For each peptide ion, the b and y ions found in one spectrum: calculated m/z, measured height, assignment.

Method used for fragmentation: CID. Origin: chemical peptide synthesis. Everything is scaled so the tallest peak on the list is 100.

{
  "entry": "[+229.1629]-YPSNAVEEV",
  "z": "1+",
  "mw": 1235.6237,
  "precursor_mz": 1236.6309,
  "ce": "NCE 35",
  "Mz": [393.234, 490.286, 577.318, 691.361, 762.398, 844.405, 861.467, 990.509, 1119.552],
  "I": [19, 1, 6, 24, 50, 52, 61, 80, 100],
  "annotation": ["b1", "b2", "b3", "b4", "b5", "y8", "b6", "b7", "b8"]
}

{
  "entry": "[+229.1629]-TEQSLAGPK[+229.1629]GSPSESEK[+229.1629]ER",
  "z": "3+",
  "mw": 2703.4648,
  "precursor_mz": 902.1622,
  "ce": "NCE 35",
  "Mz": [331.218, 439.251, 460.260, 503.772, 588.319, 595.814, 639.330, 661.419, 667.841, 675.351, 685.906, 714.417, 757.933, 788.435, 790.462, 806.459, 846.470, 849.975, 859.472, 877.494, 894.996, 914.496, 916.494, 923.507, 958.012, 959.026, 1006.537, 1013.547, 1015.568, 1022.534, 1059.084, 1093.569, 1123.113, 1187.634, 1190.621, 1201.162, 1265.684, 1277.653, 1334.675, 1370.804, 1427.826, 1514.858, 1691.933, 1827.985, 1846.007],
  "I": [9, 13, 22, 2, 15, 9, 5, 24, 7, 24, 29, 18, 33, 33, 5, 2, 7, 78, 56, 35, 11, 24, 18, 42, 7, 45, 7, 5, 11, 18, 31, 5, 31, 36, 35, 9, 100, 9, 20, 4, 4, 5, 4, 5, 4],
  "annotation": ["b1", "y5++", "b2", "y6++", "b3", "y8++", "y9++", "y3", "y10++", "b4", "b9++", "b10++", "b11++", "b5", "y4", "b12++", "y11++", "b13++", "b6", "y5", "y12++", "b14++", "b7", "y13++", "b15++", "y14++", "y6", "b8", "y15++", "b16++", "y16++", "y7", "y17++", "y18++", "y8", "b17++", "b18++", "y9", "y10", "b9", "b10", "b11", "y11", "b14", "y13"]
}

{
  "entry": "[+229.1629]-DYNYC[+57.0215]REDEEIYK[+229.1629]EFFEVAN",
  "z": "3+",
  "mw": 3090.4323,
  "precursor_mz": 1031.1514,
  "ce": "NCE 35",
  "Mz": [345.197, 551.253, 615.774, 622.303, 673.288, 737.809, 785.367, 802.330, 858.872, 940.404, 945.397, 995.978, 1074.028, 1119.033, 1183.554, 1212.646, 1257.088, 1330.623, 1345.568, 1374.128, 1375.710, 1395.144, 1444.678, 1480.197, 1746.879],
  "I": [10, 8, 8, 5, 100, 23, 5, 23, 18, 13, 5, 10, 5, 13, 21, 3, 13, 10, 3, 10, 5, 15, 8, 3, 5],
  "annotation": ["b1", "b6++", "b7++", "b3", "b8++", "b9++", "b4", "b10++", "b11++", "b12++", "b5", "y14++", "y15++", "b13++", "b14++", "y8", "b15++", "b16++", "b8", "y19++", "y9", "b17++", "b18++", "b19++", "y12"]
}

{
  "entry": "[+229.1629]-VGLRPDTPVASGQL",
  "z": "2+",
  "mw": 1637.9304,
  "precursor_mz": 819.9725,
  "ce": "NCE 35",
  "Mz": [329.239, 386.260, 404.214, 475.251, 484.790, 499.344, 533.316, 574.320, 582.851, 618.369, 627.346, 655.445, 661.885, 671.372, 690.396, 752.498, 754.425, 772.420, 867.525, 968.573, 984.500, 1140.601, 1164.694, 1235.731, 1253.685, 1310.706, 1322.763, 1379.784],
  "I": [4, 3, 1, 4, 5, 3, 1, 3, 9, 13, 3, 10, 16, 12, 11, 2, 100, 23, 66, 11, 5, 3, 13, 12, 1, 9, 4, 7],
  "annotation": ["b1", "b2", "y4", "y5", "b7++", "b3", "b8++", "y6", "b9++", "b10++", "y12++", "b4", "b11++", "y7", "b12++", "b5", "b13++", "y8", "b6", "b7", "y10", "y11", "b9", "b10", "y12", "y13", "b11", "b12"]
}

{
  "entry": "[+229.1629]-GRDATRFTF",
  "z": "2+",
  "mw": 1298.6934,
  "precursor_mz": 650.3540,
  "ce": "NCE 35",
  "Mz": [267.134, 287.192, 365.706, 414.202, 443.293, 507.262, 517.291, 558.320, 567.815, 570.303, 629.357, 671.351, 730.405, 742.388, 857.415],
  "I": [3, 3, 1, 8, 49, 5, 14, 100, 37, 6, 49, 5, 3, 100, 35],
  "annotation": ["y2", "b1", "b5++", "y3", "b2", "y8++", "b7++", "b3", "b8++", "y4", "b4", "y5", "b5", "y6", "y7"]
}

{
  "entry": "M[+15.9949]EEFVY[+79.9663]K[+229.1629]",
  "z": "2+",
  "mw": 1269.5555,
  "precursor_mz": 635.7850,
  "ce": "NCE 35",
  "Mz": [277.085, 376.276, 406.128, 433.225, 497.746, 553.196, 562.267, 619.305, 652.265, 718.374, 865.442, 895.294, 994.485],
  "I": [21, 24, 49, 7, 6, 31, 1, 100, 19, 61, 78, 7, 9],
  "annotation": ["b2", "y1", "b3", "y4++", "y5++", "b4", "y6++", "y2", "b5", "y3", "y4", "b6", "y5"]
}

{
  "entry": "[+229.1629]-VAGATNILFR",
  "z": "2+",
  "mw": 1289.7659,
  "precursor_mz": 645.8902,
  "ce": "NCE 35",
  "Mz": [322.187, 329.239, 400.276, 417.745, 435.271, 457.297, 528.334, 548.355, 629.382, 662.398, 743.425, 763.446, 834.483, 856.509, 891.505, 962.542, 969.593, 1116.661],
  "I": [3, 32, 18, 1, 4, 8, 15, 4, 13, 4, 40, 10, 7, 37, 43, 100, 34, 19],
  "annotation": ["y2", "b1", "b2", "y7++", "y3", "b3", "b4", "y4", "b5", "y5", "b6", "y6", "y7", "b7", "y8", "y9", "b8", "b9"]
}